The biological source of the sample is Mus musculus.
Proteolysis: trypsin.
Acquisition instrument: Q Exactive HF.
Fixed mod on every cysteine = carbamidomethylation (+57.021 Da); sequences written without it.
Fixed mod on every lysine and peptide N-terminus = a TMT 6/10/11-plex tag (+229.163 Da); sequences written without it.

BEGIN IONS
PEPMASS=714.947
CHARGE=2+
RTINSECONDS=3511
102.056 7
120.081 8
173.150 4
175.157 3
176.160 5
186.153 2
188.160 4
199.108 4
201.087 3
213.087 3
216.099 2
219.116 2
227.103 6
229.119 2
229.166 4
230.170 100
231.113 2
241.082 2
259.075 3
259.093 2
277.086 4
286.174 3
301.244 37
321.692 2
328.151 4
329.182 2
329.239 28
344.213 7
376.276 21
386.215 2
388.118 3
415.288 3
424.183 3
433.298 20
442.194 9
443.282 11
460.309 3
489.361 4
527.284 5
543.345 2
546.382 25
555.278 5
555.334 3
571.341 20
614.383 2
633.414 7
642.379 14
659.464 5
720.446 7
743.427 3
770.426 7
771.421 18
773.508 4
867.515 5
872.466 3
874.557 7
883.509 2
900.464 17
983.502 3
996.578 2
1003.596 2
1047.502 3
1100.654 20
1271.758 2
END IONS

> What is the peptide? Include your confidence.
VPETNILGK
Confidence in the match: firm
Also possible: none

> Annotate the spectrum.
y1 376.276
y2 433.298
y3 546.382
y4 659.464
y5 773.508
y6 874.557
y7 1003.596
y8 1100.654
b1 329.239
b3 555.334
b5 770.426
b6 883.509
y2-H2O 415.288
a1 301.244
int PET 328.151
int TNI 329.182
int PETN 442.194
int PETNI 555.278
imm(E) 102.056
intact tag 230.170
Probably mixed in: NVQAEEM[Oxidation]VEFSSGLK (3+), giving b2 443.282, y2 489.361, b3 571.341, y4 633.414, b4 642.379, y5 720.446, b5 771.421, y6 867.515, b6 900.464, b7 1047.502